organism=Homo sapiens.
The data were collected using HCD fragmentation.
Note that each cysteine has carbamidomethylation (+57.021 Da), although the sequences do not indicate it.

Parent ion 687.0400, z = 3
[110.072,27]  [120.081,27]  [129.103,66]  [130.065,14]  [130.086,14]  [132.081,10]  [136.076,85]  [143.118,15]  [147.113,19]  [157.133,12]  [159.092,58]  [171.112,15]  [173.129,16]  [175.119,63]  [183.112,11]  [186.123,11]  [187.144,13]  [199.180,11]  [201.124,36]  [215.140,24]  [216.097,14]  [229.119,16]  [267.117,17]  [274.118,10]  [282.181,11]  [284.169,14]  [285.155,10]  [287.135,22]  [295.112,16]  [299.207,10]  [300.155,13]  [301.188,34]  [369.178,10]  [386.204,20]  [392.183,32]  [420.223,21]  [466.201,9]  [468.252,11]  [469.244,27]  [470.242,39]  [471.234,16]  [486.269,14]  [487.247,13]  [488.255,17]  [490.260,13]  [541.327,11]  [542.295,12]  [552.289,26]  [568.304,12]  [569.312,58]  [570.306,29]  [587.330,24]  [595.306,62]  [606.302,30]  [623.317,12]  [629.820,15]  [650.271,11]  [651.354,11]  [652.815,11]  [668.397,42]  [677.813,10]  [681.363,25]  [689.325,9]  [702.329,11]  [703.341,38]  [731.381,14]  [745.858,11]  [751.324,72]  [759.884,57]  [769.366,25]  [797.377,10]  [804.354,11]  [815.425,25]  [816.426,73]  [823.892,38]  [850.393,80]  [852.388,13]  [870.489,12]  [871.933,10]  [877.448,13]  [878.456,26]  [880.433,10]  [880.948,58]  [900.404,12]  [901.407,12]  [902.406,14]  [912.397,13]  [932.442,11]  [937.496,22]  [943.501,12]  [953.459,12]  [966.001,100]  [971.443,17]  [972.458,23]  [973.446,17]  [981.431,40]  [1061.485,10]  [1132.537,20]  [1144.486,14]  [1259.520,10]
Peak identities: y17^2+ 966.001, y14^2+ 816.426, y1 175.119, y10^2+ 595.306, y15^2+ 880.948, y13^2+ 759.884, y12^2+ 703.341, y7 815.425, prec-NH3^3+ 681.363, y16^2+ 937.496, y8^2+ 486.269, y4 490.260, GIE internal 300.155, b8 870.489, y11^2+ 652.815, b2 186.123, b5 541.327, b3-NH3 282.181, b3 299.207, y15-H2O^2+ 871.933
Proposed peptides:
- KGIEILTDMSRPVELSDR, probability 90%
Formula: C87H151N25O30S
Mass error: +9.8 ppm
Share of listed intensity explained: 27%
Source protein: T-complex protein 1 subunit delta (CCT4, P50991)
Location: 143-160
Taxon: Homo sapiens
Precursor neutral mass: 2058.098 Da